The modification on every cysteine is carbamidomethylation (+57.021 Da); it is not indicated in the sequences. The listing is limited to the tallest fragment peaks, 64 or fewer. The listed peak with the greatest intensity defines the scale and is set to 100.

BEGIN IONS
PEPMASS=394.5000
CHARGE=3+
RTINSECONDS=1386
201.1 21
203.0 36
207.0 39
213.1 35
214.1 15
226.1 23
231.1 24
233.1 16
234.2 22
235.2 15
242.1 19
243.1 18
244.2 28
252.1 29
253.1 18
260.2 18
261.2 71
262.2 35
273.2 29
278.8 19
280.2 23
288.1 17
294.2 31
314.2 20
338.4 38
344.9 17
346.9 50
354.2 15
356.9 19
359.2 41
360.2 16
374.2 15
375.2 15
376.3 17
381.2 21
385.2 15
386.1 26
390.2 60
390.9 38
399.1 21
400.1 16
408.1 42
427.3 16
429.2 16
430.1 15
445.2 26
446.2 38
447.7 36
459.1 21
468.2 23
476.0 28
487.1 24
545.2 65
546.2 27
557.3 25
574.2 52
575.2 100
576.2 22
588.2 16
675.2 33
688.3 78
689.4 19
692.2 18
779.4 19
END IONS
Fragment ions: 294.2 -> y2 +FK, 408.1 -> y3 +N, 545.2 -> y4 +H, 692.2 -> y5 +F, 346.9 -> y5++, 779.4 -> y6 +S, 447.7 -> y7++ +D, 231.1 -> b2 +DD, 288.1 -> b3 +G, 203.0 -> a2, 390.2 -> y6++ or y3-H2O, 546.2 -> y4 isotope
First choice: DDGDSFHNFK (confidence 99%)
Explained intensity: 23%
Protein's organism: Bacillus subtilis
Observed mass: 1180.478 Da
Order not shown by the fragments: F9-K10

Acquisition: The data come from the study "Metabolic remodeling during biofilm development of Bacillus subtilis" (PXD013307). Species of origin: Bacillus subtilis subsp. subtilis NCIB 3610 = ATCC 6051 = DSM 10. The sample: strain: NCIB 3610; material: pellicle biofilm cells; time: 32 h. The digest was prepared with trypsin. Fragmented using HCD. Fragment tolerance: 0.5 m/z.